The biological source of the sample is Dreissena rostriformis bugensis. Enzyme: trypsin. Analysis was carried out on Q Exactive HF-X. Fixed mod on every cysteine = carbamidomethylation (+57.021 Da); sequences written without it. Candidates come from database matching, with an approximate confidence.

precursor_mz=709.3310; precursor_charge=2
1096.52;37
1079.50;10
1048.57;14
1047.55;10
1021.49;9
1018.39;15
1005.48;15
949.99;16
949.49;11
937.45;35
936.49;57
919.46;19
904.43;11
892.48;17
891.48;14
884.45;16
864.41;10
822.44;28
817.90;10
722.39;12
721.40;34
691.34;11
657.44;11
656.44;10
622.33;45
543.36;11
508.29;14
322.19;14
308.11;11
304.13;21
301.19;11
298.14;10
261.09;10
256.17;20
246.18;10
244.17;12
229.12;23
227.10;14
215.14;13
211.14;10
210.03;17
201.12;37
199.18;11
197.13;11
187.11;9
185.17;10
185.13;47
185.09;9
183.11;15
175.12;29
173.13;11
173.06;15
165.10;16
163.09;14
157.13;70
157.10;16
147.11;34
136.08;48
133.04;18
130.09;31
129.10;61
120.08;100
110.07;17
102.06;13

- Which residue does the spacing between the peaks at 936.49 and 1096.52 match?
  Delta = 160.03; match: cysteine (C) with carbamidomethylation (residue mass 160.03).

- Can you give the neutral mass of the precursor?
  Take the m/z, subtract 1.00728, multiply what remains by 2, and you get 1416.647 Da.

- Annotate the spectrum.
    120.08 immonium F
  133.04 immonium C(cam)
  175.12 y1
  304.13 b3-H2O
  322.19 y2
  508.29 y4
  622.33 y5
  721.40 y6
  822.44 y7
  919.46 y8-NH3
  936.49 y8
  1079.50 y9-NH3
  1096.52 y9

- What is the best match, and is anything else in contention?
  * SSFCNTVNSVFR (confident)

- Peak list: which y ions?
  y1, y2, y4, y5, y6, y7, y8 and y9.

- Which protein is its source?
  TLDc domain-containing protein (DPMN_152218, A0A9D4FMM5, Dreissena polymorpha), residues 247 to 258 (not unique: other genes encoding it, 4).

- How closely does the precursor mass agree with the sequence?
  Error in ppm: +1.3 (calculated m/z 709.3301).